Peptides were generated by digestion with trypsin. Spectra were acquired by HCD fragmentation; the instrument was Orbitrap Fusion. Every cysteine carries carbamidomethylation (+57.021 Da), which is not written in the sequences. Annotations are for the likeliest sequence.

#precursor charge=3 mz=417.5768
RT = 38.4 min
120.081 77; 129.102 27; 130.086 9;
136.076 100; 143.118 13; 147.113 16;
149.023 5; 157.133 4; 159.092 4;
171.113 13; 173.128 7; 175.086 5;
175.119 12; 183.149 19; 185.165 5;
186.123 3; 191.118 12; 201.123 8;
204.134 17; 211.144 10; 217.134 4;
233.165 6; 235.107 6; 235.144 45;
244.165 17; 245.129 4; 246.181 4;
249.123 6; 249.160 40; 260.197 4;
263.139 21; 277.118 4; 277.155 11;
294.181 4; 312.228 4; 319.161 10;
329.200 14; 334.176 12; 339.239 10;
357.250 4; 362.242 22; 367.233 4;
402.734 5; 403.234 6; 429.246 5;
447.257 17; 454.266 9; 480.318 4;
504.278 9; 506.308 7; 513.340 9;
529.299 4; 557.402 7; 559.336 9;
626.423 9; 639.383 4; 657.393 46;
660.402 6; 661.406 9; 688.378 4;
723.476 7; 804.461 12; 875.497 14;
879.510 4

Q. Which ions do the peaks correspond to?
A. 147.113 = y1 +K; 204.134 = y2 +G; 319.161 = y3 +D; 657.393 = y6 +PIK; 329.200 = y6++; 402.734 = y7++ +F; 875.497 = y8 +A; 277.155 = b2 +IY; 447.257 = b4 +VA; 804.461 = b7 +FPI; 129.102 = y1-H2O; 130.086 = y1-NH3; 186.123 = y2-H2O; 639.383 = y6-H2O; 429.246 = b4-H2O; 249.160 = a2; 143.118 = int(VA-CO); 171.113 = int(VA); 183.149 = int(PI-CO); 211.144 = int(PI); 217.134 = int(FP-CO); 235.144 = int(YV-CO); 245.129 = int(FP); 263.139 = int(YV); 334.176 = int(YVA); 339.239 = int(PIK); 454.266 = int(PIKD); 120.081 = imm F; 136.076 = imm Y

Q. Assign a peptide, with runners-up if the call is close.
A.
  IYVAFPIKDGK [0.99]